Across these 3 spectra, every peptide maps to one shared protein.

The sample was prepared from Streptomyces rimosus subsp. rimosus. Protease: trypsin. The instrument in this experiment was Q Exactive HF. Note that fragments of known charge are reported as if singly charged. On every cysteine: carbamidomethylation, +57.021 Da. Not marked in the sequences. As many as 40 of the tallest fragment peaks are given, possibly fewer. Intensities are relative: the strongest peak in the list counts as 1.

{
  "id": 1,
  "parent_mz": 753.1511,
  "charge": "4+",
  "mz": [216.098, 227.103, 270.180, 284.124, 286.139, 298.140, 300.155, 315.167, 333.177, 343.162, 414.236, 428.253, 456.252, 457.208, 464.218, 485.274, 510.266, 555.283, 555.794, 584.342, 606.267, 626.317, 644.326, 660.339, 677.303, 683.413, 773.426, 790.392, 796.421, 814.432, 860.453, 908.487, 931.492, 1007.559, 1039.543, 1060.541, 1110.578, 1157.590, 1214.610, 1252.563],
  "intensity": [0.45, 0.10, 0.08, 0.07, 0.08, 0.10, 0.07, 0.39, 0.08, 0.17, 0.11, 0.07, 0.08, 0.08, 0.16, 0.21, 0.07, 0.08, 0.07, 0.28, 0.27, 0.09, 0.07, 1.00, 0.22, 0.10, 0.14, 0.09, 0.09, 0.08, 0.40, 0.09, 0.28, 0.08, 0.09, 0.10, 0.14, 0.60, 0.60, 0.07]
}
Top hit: SQVVAVVTDGTAVLGLGDIGPEASLPVMEGK
Conf.: secure, 99%
Alternatives: none
Identified fragments:
- 333.177: y3
- 464.218: y4
- 660.339: y6
- 773.426: y7
- 860.453: y8
- 931.492: y9
- 1060.541: y10
- 1157.590: y11
- 1214.610: y12
- 216.098: b2
- 315.167: b3
- 414.236: b4
- 485.274: b5
- 584.342: b6
- 683.413: b7
- 298.140: b3-NH3
- 1039.543: b11-H2O
- 1110.578: b12-H2O
- 227.103: int PE
- 270.180: int VVA
- 284.124: int GPE
- 286.139: int LGD
- 343.162: int GLGD

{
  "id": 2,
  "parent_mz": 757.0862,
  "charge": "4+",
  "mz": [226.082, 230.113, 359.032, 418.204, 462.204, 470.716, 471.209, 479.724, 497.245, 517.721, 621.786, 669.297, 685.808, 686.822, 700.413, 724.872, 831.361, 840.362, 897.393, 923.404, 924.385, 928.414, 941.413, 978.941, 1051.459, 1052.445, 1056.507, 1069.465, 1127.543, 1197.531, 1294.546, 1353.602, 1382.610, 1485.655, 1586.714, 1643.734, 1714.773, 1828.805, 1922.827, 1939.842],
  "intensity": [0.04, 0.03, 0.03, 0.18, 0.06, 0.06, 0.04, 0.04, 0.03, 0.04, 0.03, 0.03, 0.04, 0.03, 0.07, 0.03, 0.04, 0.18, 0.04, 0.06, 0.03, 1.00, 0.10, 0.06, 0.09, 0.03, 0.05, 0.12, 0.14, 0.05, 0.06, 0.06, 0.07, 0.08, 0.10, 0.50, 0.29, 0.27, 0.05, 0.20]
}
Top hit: TAQSHSGGNTQQNAGTDQDAKPGSGPDGGER
Conf.: secure, 99%
Alternatives: none
Identified fragments:
- 418.204: y4
- 831.361: y9
- 928.414: y10
- 1056.507: y11
- 1127.543: y12
- 621.786: y13++
- 685.808: y14++
- 1485.655: y15
- 1586.714: y16
- 1643.734: y17
- 1714.773: y18
- 1828.805: y19
- 978.941: y20++
- 669.297: b7
- 840.362: b9
- 941.413: b10
- 471.209: b10++
- 1069.465: b11
- 1197.531: b12
- 1382.610: b14
- 1353.602: y14-NH3
- 1939.842: y20-NH3
- 923.404: b10-H2O
- 924.385: b10-NH3
- 462.204: b10-H2O++
- 1051.459: b11-H2O
- 1052.445: b11-NH3
- 1294.546: b13-NH3
- 230.113: int TQ

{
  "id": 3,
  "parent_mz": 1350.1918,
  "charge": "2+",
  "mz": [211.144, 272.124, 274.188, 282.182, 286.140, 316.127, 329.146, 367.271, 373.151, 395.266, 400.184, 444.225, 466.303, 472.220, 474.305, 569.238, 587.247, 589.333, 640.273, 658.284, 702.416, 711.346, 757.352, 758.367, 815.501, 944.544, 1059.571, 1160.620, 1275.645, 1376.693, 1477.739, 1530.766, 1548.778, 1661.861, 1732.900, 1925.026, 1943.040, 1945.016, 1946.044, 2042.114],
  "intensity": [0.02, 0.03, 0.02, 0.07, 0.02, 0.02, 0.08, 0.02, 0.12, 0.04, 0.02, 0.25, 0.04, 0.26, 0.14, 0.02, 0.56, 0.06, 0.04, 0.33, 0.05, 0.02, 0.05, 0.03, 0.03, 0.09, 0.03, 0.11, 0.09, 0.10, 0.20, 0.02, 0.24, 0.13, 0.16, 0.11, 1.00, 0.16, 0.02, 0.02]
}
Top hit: [Gln->pyro-Glu]-QFGGVDAVPIALATTDTDEIIDTVVR
Conf.: secure, 99%
Alternatives: none
Identified fragments:
- 274.188: y2
- 474.305: y4
- 589.333: y5
- 702.416: y6
- 815.501: y7
- 944.544: y8
- 1059.571: y9
- 1160.620: y10
- 1275.645: y11
- 1376.693: y12
- 1477.739: y13
- 1548.778: y14
- 1661.861: y15
- 1732.900: y16
- 1943.040: y18
- 2042.114: y19
- 316.127: b3
- 373.151: b4
- 472.220: b5
- 587.247: b6
- 658.284: b7
- 757.352: b8
- 1530.766: y14-H2O
- 1925.026: y18-H2O
- 569.238: b6-H2O
- 640.273: b7-H2O
- 444.225: a5
- 211.144: int PI
- 272.124: int GVD
- 282.182: int PIA
- 286.140: int VDA
- 329.146: int GGVD
- 395.266: int PIAL
- 466.303: int PIALA

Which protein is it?
NAD-dependent malic enzyme (SRIMR7_13035, A0ABY3YYS3).

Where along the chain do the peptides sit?
TAQSHSGGNTQQNAGTDQDAKPGSGPDGGER (5-35), SQVVAVVTDGTAVLGLGDIGPEASLPVMEGK (93-123), QFGGVDAVPIALATTDTDEIIDTVVR (129-154).

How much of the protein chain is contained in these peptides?
Sequence coverage is 21% (88 of 420 residues).